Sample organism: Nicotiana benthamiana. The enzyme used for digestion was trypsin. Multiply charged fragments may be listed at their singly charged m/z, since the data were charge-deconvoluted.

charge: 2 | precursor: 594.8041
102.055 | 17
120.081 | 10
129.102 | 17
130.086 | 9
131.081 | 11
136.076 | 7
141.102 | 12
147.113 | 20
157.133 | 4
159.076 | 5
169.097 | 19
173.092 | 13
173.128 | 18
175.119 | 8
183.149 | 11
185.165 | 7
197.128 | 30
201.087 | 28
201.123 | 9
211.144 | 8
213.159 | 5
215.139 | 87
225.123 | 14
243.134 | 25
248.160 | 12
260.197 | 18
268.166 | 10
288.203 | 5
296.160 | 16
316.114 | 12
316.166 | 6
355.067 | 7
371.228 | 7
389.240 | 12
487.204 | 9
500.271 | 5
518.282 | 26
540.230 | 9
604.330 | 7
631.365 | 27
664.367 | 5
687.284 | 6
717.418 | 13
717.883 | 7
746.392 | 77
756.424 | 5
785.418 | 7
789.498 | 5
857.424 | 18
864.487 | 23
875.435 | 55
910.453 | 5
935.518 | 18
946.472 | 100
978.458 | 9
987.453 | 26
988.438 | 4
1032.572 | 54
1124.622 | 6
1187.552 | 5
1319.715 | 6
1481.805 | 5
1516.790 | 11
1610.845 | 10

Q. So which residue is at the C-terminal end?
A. That is lysine (K).

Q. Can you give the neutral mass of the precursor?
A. 1187.594 Da = 2 × (m/z − 1.00728).

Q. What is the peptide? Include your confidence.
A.
* ELAEDIEQ[Deamidated]LK (0.99)

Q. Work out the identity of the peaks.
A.
m/z 102.055: a1
m/z 129.102: y1-H2O
m/z 130.086: y1-NH3
m/z 147.113: y1
m/z 173.092: internal AE-CO
m/z 201.087: internal AE
m/z 215.139: a2
m/z 225.123: b2-H2O
m/z 243.134: b2
m/z 260.197: y2
m/z 296.160: b3-H2O
m/z 316.114: internal AED
m/z 371.228: y3-H2O
m/z 389.240: y3
m/z 487.204: internal EDIE
m/z 500.271: y4-H2O
m/z 518.282: y4
m/z 540.230: b5-H2O
m/z 631.365: y5
m/z 746.392: y6
m/z 857.424: y7-H2O
m/z 875.435: y7
m/z 946.472: y8